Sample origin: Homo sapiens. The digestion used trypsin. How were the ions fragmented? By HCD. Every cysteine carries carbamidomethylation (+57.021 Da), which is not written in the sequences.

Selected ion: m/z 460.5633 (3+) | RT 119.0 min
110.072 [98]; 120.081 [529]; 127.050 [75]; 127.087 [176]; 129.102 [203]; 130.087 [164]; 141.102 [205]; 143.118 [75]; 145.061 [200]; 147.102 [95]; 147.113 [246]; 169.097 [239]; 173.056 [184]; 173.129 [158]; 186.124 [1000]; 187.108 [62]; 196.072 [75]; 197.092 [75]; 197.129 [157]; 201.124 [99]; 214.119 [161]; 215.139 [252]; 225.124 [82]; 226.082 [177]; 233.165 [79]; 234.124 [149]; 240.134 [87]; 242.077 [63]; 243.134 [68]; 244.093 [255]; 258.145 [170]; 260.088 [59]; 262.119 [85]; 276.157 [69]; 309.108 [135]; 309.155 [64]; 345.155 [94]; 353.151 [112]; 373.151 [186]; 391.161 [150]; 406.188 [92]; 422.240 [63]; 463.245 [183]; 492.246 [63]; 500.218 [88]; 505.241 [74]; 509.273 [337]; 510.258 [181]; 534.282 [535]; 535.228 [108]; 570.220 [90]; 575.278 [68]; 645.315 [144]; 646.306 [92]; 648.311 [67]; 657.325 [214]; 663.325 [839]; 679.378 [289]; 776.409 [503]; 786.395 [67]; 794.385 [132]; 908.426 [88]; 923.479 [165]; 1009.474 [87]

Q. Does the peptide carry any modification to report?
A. None to report.

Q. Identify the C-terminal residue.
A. Lysine, symbol K.

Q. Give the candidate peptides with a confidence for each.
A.
#1 NVENFLEACRK [0.99]

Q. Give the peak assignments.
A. 120.081 -> imm. F, 129.102 -> y(1)-18, 130.087 -> y(1)-17, 147.113 -> y(1), 186.124 -> a(2), 197.092 -> b(2)-17, 214.119 -> b(2), 215.139 -> internal-LE-28, 225.124 -> internal-LE-18, 226.082 -> internal-EN-18, 234.124 -> internal-NF-28, 243.134 -> internal-LE, 244.093 -> internal-EN, 262.119 -> internal-NF, 373.151 -> internal-ENF-18, 391.161 -> internal-ENF, 463.245 -> y(3), 510.258 -> y(8)-18(2+), 534.282 -> y(4), 645.315 -> y(5)-18, 663.325 -> y(5), 776.409 -> y(6), 923.479 -> y(7)

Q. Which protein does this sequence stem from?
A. Leucine-rich repeat and calponin homology domain-containing protein 1 (LRCH1, Q9Y2L9), residues 645 to 655; the same sequence is also encoded elsewhere (other genes: 1).